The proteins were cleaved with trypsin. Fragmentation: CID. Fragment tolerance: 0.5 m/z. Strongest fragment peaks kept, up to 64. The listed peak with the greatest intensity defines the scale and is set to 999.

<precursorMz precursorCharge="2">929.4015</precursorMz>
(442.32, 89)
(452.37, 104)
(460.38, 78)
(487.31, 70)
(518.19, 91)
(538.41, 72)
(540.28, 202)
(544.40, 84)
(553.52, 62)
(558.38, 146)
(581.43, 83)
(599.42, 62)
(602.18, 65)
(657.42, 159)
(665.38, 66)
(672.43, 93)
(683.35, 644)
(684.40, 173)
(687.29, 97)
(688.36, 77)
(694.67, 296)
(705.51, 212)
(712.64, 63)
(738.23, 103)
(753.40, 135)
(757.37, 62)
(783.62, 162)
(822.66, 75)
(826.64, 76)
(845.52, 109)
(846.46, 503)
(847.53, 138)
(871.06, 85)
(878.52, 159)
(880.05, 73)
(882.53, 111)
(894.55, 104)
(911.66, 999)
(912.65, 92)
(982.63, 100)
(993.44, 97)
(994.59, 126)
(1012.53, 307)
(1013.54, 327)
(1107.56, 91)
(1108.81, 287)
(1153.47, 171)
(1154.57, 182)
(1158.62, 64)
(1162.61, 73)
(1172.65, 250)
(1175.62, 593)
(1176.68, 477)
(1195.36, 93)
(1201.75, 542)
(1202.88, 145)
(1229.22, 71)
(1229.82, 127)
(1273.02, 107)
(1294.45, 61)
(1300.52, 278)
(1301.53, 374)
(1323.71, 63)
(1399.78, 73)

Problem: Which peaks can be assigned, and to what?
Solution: 442.32 -> b4-17 | 540.28 -> b5-18 | 558.38 -> b5 | 665.38 -> y6-18 | 683.35 -> y6 | 684.40 -> y6 M+1 | 705.51 -> b6 | 846.46 -> y7 | 847.53 -> y7 M+1 | 993.44 -> y8 | 994.59 -> b8-18 | 1012.53 -> b8 | 1153.47 -> y9 | 1158.62 -> b9-17 | 1175.62 -> b9 | 1176.68 -> b9 M+1 | 1300.52 -> y10 | 1399.78 -> y11

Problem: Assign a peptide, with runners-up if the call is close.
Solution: GQWSVFC[+57.0215]FYPADFSF, probability 99%